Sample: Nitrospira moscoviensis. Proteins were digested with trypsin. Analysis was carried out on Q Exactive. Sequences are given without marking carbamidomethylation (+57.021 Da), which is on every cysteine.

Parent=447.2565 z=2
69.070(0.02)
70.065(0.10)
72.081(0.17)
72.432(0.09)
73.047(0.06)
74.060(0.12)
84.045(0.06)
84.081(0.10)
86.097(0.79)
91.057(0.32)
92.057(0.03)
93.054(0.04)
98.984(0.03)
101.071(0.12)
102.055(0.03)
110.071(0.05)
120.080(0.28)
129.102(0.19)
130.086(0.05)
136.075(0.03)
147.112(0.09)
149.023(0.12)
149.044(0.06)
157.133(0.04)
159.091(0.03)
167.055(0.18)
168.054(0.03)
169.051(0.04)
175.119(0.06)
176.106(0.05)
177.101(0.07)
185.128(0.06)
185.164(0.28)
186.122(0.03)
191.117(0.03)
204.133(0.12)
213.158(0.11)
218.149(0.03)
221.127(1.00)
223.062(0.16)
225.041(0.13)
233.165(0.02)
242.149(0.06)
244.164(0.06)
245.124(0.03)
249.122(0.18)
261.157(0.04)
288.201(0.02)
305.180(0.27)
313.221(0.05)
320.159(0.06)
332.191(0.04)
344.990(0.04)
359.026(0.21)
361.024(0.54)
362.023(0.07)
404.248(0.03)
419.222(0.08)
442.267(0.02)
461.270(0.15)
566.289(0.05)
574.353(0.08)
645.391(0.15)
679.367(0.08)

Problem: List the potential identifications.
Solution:
1. TFAIGVTGK, confident

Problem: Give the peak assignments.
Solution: {"y1": 147.112, "y2": 204.133, "y3": 305.180, "y4": 404.248, "y5": 461.270, "y6": 574.353, "y7": 645.391, "b2": 249.122, "b3": 320.159, "y1-H2O": 129.102, "y1-NH3": 130.086, "y2-H2O": 186.122, "a1": 74.060, "a2": 221.127, "internal AI-CO": 157.133, "internal AI": 185.128, "internal AIG": 242.149, "imm. V": 72.081, "imm. K-NH3": 84.081, "imm. L/I": 86.097, "imm. F": 120.080}

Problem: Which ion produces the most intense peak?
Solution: m/z 221.127, ion a2, the first 2 residues (TF), charge 1+, minus CO.

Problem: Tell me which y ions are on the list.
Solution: y1, y2, y3, y4, y5, y6 and y7.

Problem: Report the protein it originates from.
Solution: PorV/PorQ family protein (NITMOv2_2288, A0A0K2GCV8), residues 181 to 189.